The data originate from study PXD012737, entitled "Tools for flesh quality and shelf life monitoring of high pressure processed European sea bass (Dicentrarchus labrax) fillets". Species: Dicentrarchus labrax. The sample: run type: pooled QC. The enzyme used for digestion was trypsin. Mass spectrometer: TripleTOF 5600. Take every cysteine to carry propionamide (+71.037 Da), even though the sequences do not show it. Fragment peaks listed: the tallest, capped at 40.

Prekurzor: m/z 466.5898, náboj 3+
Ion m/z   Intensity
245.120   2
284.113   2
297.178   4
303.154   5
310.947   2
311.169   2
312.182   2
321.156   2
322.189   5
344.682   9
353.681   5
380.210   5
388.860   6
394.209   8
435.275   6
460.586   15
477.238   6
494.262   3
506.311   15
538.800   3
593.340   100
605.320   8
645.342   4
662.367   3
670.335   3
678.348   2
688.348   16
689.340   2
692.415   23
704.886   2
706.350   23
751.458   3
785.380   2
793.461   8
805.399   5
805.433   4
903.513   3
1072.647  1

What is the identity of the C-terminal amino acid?
Arginine, i.e. R.

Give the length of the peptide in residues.
13 residues.

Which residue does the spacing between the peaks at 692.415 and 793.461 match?
The two peaks differ by 101.046; this matches threonine (T), residue mass 101.048.

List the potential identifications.
KGGSFQTVSALFR
Probability: 99%

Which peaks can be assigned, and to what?
- 297.178: y5++
- 303.154: b6++
- 322.189: y2
- 353.681: b7++
- 394.209: b8-H2O++
- 435.275: y3
- 460.586: precursor-H2O+++
- 477.238: b5
- 506.311: y4
- 538.800: b11++
- 593.340: y5
- 688.348: b7-H2O
- 692.415: y6
- 706.350: b7
- 793.461: y7
- 805.433: b8
- 903.513: y8-H2O

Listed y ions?
y2, y3, y4, y5, y6 and y7.

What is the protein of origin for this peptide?
Myosin-7B (LOC127361202, A0A8P4GME8), residues 641 to 653 (not unique: other genes encoding it, 21).